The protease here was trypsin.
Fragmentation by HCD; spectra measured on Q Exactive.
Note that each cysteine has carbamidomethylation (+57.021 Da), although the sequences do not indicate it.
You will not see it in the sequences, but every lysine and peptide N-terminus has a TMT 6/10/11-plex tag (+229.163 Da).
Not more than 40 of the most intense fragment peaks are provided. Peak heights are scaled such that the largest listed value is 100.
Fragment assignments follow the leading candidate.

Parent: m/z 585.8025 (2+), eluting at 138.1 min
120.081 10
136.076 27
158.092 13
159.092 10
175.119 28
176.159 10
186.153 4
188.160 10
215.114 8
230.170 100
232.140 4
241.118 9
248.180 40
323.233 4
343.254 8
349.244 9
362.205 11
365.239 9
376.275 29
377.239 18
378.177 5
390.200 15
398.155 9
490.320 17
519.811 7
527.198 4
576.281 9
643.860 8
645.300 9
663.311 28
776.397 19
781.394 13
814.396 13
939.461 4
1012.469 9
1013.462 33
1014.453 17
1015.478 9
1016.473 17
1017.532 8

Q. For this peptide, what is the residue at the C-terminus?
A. R, arginine.

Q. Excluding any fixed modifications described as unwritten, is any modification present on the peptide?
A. No, none to report.

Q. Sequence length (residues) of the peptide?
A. Residues: 7.

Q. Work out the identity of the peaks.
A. 175.119 = y1+ | 232.140 = y2+ | 781.394 = y6+ | 390.200 = b1+ | 576.281 = b2+ | 663.311 = b3+ | 776.397 = b4+ | 939.461 = b5+ | 158.092 = y1-NH3+ | 215.114 = y2-NH3+ | 378.177 = y3-NH3+ | 645.300 = b3-H2O+ | 362.205 = a1+ | 136.076 = imm(Y) | 159.092 = imm(W) | 230.170 = tag ion

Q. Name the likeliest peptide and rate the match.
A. CWSLYGR [99%]

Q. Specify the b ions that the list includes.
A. b1, b2, b3, b4 and b5.

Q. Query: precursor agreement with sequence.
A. Calculated m/z 585.8000 implies an error of +4.3 ppm.

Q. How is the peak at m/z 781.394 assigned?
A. The peak at m/z 781.394 comes from y6+, that is, the last 6 residues (WSLYGR), charge 1+.